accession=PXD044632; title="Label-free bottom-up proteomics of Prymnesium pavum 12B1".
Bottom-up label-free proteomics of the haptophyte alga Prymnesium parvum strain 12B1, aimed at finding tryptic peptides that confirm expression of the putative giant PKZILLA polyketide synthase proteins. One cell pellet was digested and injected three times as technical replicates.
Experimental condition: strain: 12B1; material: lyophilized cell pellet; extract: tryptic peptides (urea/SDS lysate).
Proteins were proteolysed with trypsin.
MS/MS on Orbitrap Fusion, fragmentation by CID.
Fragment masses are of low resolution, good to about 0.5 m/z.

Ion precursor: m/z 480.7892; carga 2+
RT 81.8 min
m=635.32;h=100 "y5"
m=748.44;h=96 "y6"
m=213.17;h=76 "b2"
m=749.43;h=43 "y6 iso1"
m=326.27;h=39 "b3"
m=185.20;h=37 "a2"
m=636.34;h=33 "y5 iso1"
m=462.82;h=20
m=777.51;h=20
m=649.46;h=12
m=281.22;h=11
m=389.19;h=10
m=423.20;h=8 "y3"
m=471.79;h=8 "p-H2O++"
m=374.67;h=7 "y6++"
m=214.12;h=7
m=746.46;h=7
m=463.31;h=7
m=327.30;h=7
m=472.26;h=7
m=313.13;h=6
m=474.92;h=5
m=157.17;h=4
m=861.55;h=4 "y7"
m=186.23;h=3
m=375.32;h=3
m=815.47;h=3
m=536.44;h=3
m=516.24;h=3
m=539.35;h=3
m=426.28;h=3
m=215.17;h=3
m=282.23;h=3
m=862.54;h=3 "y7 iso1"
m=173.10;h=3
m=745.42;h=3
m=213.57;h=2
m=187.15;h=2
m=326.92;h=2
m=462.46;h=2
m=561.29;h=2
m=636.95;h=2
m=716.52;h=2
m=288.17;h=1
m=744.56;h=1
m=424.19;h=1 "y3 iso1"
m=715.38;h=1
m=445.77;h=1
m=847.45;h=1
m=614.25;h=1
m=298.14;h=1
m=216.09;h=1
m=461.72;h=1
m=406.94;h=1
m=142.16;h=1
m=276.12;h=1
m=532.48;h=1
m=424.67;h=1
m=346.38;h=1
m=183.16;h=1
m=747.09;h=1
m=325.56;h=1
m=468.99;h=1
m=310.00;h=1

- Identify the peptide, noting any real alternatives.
  VLIPDIYK, 98%